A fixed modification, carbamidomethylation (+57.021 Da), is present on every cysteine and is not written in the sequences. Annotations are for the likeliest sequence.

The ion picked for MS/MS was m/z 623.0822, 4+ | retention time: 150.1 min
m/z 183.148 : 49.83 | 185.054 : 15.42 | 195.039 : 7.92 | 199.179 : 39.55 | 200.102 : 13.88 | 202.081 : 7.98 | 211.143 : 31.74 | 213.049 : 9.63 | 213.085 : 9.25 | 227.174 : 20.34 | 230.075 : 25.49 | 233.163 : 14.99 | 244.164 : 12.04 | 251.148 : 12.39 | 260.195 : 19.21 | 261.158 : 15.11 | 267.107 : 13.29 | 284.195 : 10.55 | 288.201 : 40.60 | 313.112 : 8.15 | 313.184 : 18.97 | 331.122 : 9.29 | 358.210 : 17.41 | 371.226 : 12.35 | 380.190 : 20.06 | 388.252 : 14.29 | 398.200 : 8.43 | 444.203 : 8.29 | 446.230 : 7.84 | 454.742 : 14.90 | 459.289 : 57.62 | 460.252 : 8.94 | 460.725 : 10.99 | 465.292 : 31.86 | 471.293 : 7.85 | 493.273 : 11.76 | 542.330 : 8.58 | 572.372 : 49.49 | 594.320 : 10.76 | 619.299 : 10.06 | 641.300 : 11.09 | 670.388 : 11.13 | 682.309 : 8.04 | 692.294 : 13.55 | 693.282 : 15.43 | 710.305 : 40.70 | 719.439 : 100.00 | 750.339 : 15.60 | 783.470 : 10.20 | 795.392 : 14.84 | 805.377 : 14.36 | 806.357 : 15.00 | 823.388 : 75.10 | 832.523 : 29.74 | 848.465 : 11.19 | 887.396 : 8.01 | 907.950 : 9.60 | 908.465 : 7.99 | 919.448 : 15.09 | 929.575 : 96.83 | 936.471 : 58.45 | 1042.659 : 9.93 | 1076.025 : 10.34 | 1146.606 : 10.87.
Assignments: a2 = 199.179, b2 = 227.174, y2 = 288.201, y7^2 = 444.203, y5 = 619.299, y6 = 750.339, y7 = 887.396, y15^2 = 907.950
Candidate sequences: {"LLLSTFSSLREELLHMSEDLR": "90%"}
Monoisotopic mass: 2488.2996 Da
Error: +0.1 ppm
Backbone bonds with an ion: 6 of 20
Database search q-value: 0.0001
From protein: POF1B helix-loop-helix domain-containing protein (pof1b, A0A671VND1)
Residues: 83-103
Observed mass: 2488.300 Da
Stretches of unproven order: L3-F6, S7-L14, S17-D19, L20-R21

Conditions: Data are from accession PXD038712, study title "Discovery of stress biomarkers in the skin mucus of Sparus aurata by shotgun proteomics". The origin of the sample is Sparus aurata. Experimental condition: material: skin mucus; treatment: hypoxia. For digestion, trypsin was used. The data come from Q Exactive.